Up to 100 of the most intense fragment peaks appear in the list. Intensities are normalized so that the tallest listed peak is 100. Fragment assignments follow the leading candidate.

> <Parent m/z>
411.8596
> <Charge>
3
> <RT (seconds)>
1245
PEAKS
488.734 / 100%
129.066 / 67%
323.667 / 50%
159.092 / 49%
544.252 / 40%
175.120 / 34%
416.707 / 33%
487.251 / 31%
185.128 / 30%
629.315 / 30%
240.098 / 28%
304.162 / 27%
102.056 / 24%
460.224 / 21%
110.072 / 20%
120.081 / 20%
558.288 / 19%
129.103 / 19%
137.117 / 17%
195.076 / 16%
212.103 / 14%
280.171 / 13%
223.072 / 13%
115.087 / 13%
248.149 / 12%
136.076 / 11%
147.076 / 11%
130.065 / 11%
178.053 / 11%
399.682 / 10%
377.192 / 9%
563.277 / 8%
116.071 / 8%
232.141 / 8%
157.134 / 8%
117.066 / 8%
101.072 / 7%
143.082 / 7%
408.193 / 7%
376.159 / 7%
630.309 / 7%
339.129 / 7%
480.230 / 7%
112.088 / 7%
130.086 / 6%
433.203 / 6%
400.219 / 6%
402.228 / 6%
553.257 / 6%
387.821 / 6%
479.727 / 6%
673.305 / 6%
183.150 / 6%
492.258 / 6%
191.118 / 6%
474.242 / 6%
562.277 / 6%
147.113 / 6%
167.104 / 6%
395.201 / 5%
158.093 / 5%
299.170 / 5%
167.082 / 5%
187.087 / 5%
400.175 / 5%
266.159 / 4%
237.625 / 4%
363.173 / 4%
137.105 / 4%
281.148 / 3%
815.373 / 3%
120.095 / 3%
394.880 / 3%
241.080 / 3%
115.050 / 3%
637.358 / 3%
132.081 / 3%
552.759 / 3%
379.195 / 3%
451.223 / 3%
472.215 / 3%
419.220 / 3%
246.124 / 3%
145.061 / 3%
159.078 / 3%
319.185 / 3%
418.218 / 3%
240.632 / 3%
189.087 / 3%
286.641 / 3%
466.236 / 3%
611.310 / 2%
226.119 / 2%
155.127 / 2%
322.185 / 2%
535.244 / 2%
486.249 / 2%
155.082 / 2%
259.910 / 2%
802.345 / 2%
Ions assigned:
* 488.734 = y8++
* 323.667 = y5++
* 159.092 = imm. W
* 544.252 = y9-NH3++
* 175.120 = y1
* 416.707 = y6++
* 240.098 = b2-H2O
* 304.162 = y2
* 102.056 = a1
* 460.224 = y7++
* 117.066 = internal GS-CO
* 101.072 = imm. Q
* 408.193 = y6-NH3++
* 480.230 = y8-H2O++ M+1
* 112.088 = imm. R-NH3
* 433.203 = y3
* 479.727 = y8-H2O++
* 158.093 = y1-NH3
* 815.373 = y6-NH3
* 241.080 = b2-NH3
* 552.759 = y9++
* 451.223 = y7-H2O++
* 472.215 = internal GREE
* 145.061 = internal GS
* 286.641 = y4-NH3++
Top hit: EQGSWGREER
Match confidence: 99%
Alternative assignments: nothing close
PTMs: none
Elemental formula: C50H76N18O19
Calculated mass: 1232.5534 Da
Error: +2.9 ppm
Matched intensity: 43%
Bonds covered: 8 of 9
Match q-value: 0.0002
Order not shown by the fragments: G6-R7

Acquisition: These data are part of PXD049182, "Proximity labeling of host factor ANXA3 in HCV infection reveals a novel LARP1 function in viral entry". Experimental condition: organism: Homo sapiens; hepatitis C virus; strain: Huh7.5; material: cell lysate streptavidin pull-down; extract: biotinylated proteins, streptavidin enrichment, in-gel trypsin digest. The proteins were cleaved with trypsin. Peptides were fragmented with HCD and the spectra were recorded on Q Exactive.